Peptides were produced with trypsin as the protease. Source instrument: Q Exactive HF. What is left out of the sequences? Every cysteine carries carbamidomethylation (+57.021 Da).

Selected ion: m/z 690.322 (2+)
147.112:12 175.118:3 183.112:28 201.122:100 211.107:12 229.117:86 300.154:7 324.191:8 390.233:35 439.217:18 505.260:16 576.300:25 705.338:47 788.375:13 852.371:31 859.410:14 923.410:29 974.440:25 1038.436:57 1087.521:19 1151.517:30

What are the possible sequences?
EVLDAM(ox)EADSGVK
Certainty: confident, 99%

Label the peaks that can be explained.
- y1, 147.112
- a2, 201.122
- b2-H2O, 211.107
- b2, 229.117
- int(LDA), 300.154
- b3-H2O, 324.191
- y4, 390.233
- b4-H2O, 439.217
- y5, 505.260
- y6, 576.300
- y7, 705.338
- y8-CH4SO, 788.375
- y8, 852.371
- y9-CH4SO, 859.410
- y9, 923.410
- y10-CH4SO, 974.440
- y10, 1038.436
- y11-CH4SO, 1087.521
- y11, 1151.517

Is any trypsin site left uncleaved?
Missed sites: 0.

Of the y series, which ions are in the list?
y1, y4, y5, y6, y7, y8, y9, y10 and y11.

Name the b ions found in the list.
b2.